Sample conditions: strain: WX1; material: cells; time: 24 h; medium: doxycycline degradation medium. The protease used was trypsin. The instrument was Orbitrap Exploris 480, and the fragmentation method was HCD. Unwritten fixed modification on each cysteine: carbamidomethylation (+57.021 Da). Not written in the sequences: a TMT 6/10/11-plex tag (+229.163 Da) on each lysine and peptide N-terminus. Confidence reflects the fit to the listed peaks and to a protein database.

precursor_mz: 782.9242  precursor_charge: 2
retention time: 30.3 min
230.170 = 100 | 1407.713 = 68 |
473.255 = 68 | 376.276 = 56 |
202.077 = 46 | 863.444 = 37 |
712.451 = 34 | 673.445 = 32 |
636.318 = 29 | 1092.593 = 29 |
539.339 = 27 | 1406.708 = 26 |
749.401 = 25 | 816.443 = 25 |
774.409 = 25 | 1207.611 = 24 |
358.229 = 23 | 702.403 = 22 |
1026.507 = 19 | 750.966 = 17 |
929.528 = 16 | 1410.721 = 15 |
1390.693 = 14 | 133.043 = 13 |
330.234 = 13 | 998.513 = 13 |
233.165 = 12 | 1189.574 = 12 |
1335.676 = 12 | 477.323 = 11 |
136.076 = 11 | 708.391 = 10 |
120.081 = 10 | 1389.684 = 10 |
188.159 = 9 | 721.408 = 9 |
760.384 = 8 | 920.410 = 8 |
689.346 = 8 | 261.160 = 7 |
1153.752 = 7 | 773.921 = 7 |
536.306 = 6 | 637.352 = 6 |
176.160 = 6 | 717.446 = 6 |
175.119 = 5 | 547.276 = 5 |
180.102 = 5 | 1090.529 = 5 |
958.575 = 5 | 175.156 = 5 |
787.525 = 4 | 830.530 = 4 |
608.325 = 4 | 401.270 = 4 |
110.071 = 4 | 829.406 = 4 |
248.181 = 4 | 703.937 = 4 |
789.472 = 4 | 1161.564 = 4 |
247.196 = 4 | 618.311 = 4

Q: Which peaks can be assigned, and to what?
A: y1 = 376.276; y2 = 539.339; y3 = 702.403; y4 = 816.443; y5 = 929.528; y6 = 1092.593; y7 = 1207.611; b1 = 358.229; b2 = 473.255; b3 = 636.318; b4 = 749.401; b5 = 863.444; b6 = 1026.507; b7 = 1189.574; b3-H2O = 618.311; a1 = 330.234; a3 = 608.325; a4 = 721.408; a6 = 998.513; parent-H2O 2+ = 773.921; parent-NH3 2+ = 774.409; imm Y = 136.076; tag ion = 230.170

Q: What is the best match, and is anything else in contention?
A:
* QDYLNYYK - 99%

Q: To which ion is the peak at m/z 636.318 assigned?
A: The ion at m/z 636.318 is b3, corresponding to the first 3 residues (QDY), charge 1+.

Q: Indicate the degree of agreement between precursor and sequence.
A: By calculation the m/z is 782.9242, which means an error of 0.0 ppm.

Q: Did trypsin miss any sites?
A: None present.

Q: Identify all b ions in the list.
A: b1, b2, b3, b4, b5, b6 and b7.